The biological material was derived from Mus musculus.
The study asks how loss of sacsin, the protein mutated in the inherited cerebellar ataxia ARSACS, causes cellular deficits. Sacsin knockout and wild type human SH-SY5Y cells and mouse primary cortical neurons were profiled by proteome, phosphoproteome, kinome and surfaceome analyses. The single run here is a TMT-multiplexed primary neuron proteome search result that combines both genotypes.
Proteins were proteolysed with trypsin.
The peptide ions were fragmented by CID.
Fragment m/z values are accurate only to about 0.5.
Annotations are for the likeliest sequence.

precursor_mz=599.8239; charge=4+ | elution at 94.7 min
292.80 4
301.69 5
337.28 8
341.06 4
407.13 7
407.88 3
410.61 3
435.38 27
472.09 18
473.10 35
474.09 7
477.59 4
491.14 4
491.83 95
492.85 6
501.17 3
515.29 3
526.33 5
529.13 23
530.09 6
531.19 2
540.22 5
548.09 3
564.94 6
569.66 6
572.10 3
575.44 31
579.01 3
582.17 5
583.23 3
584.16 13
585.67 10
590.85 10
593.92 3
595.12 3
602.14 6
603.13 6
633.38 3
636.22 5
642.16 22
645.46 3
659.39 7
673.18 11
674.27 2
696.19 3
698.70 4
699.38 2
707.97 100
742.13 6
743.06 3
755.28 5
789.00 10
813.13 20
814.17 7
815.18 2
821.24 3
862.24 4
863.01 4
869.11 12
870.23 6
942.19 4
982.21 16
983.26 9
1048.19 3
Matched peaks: nothing assigned
Interpretation: unassigned